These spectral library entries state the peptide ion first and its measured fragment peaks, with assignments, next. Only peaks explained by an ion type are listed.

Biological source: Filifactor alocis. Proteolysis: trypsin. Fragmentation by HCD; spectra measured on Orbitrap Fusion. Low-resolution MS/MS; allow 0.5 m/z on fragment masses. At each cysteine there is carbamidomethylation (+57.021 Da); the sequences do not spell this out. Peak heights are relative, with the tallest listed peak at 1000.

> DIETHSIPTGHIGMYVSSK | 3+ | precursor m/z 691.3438
- Masse 147.1, Int. 131 y1
- Masse 201.2, Int. 577 a2
- Masse 229.0, Int. 316 b2
- Masse 321.3, Int. 256 y3
- Masse 511.3, Int. 184 y9++
- Masse 538.7, Int. 161 y15+++
- Masse 568.2, Int. 200 a5
- Masse 572.4, Int. 435 y16+++
- Masse 585.9, Int. 201 b11-H2O++
- Masse 594.9, Int. 512 b11++
- Masse 615.6, Int. 183 y17+++
- Masse 638.8, Int. 694 y12++
- Masse 651.3, Int. 166 b12++
- Masse 679.7, Int. 249 b13++
- Masse 683.2, Int. 143 b6
- Masse 685.6, Int. 706 parent-H2O+++
- Masse 745.4, Int. 184 b14++
- Masse 771.3, Int. 1000 y7
- Masse 772.3, Int. 394 y7 isotope
- Masse 778.2, Int. 279 b7-H2O
- Masse 796.3, Int. 262 b7
- Masse 807.5, Int. 436 y15++
- Masse 826.9, Int. 267 b15++
- Masse 857.6, Int. 236 y16++
- Masse 884.4, Int. 371 y8
- Masse 1051.4, Int. 155 b10
- Masse 1078.4, Int. 197 y10
- Masse 1276.5, Int. 341 y12
- Masse 1277.6, Int. 225 y12 isotope
Confidence: confident, 99%

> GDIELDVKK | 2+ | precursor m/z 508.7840
- Masse 147.1, Int. 220 y1
- Masse 173.0, Int. 90 b2
- Masse 275.2, Int. 256 y2
- Masse 286.1, Int. 170 b3
- Masse 374.2, Int. 215 y3
- Masse 415.2, Int. 120 b4
- Masse 423.3, Int. 108 y7++
- Masse 489.2, Int. 383 y4
- Masse 500.0, Int. 100 parent-H2O++
- Masse 602.4, Int. 519 y5
- Masse 713.4, Int. 135 y6-H2O
- Masse 731.4, Int. 1000 y6
- Masse 732.4, Int. 259 y6 isotope
- Masse 844.4, Int. 232 y7
Confidence: confident, 99%

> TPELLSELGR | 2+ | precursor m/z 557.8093
- Masse 171.1, Int. 267 a2
- Masse 199.1, Int. 320 b2
- Masse 215.2, Int. 250 y2-NH3
- Masse 310.2, Int. 142 b3-H2O
- Masse 328.2, Int. 295 b3
- Masse 345.1, Int. 165 y3
- Masse 413.1, Int. 209 a4
- Masse 423.2, Int. 135 b4-H2O
- Masse 441.3, Int. 287 b4
- Masse 474.2, Int. 167 y4
- Masse 507.4, Int. 790 y9++
- Masse 561.3, Int. 831 y5
- Masse 562.2, Int. 196 y5 isotope
- Masse 674.3, Int. 1000 y6
- Masse 675.5, Int. 244 y6 isotope
- Masse 787.4, Int. 811 y7
- Masse 788.5, Int. 203 y7 isotope
- Masse 916.4, Int. 691 y8
- Masse 917.4, Int. 154 y8 isotope
- Masse 1013.5, Int. 259 y9
- Masse 1014.4, Int. 188 y9 isotope
Confidence: confident, 99%

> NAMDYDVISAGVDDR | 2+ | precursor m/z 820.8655
- Masse 158.0, Int. 301 a2
- Masse 175.0, Int. 188 y1
- Masse 186.1, Int. 327 b2
- Masse 290.1, Int. 196 y2
- Masse 317.2, Int. 207 b3
- Masse 405.2, Int. 68 y3
- Masse 415.1, Int. 158 b4-NH3
- Masse 432.2, Int. 215 b4
- Masse 561.2, Int. 338 y5
- Masse 632.3, Int. 201 y6
- Masse 710.3, Int. 96 b6
- Masse 719.2, Int. 1000 y7
- Masse 720.3, Int. 182 y7 isotope
- Masse 764.3, Int. 83 y14++
- Masse 791.3, Int. 59 b7-H2O
- Masse 809.3, Int. 67 b7
- Masse 832.4, Int. 840 y8
- Masse 833.3, Int. 235 y8 isotope
- Masse 931.5, Int. 303 y9
- Masse 932.4, Int. 102 y9 isotope
- Masse 1046.4, Int. 586 y10
- Masse 1047.4, Int. 237 y10 isotope
- Masse 1209.6, Int. 244 y11
- Masse 1210.5, Int. 136 y11 isotope
- Masse 1324.5, Int. 426 y12
- Masse 1325.5, Int. 338 y12 isotope
- Masse 1455.5, Int. 118 y13
Confidence: confident, 99%